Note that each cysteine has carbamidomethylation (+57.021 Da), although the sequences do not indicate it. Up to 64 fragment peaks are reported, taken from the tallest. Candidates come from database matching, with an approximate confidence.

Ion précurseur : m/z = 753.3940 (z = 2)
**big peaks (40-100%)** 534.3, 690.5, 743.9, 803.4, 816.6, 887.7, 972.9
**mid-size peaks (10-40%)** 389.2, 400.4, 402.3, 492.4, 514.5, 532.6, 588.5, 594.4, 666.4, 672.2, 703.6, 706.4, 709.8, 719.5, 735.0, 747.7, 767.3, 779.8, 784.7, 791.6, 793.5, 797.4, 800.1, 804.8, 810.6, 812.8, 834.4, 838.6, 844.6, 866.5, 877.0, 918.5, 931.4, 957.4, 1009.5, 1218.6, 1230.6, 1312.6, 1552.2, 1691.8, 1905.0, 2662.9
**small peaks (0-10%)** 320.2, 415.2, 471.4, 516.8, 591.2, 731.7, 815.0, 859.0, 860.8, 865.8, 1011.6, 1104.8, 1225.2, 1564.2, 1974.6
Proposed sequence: GVYDVGVIDWNIR
Confidence in the match: 0.99
Not ruled out: -
Formula: C69H104N18O20; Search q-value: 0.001; Precursor neutral mass: 1504.773 Da; Residues whose order the peaks leave open: G1-Y3, D4-V5, I12-R13
Annotation: 402.3 is y3 +NIR, 588.5 is y4 +W, 703.6 is y5 +D, 816.6 is y6 +I, 972.9 is y8 +GV, 320.2 is b3 +GVY, 534.3 is b5 +DV, 591.2 is b6 +G, 690.5 is b7 +V, 803.4 is b8 +I, 918.5 is b9 +D, 1104.8 is b10 +W, 1218.6 is b11 +N, 743.9 is p-H2O++

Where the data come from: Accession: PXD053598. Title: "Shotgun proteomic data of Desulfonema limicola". organism=Desulfonema limicola str. Jadebusen. Proteins were digested with trypsin. Which instrument? Bruker Daltonics amaZon series. Fragment tolerance: 0.5 m/z.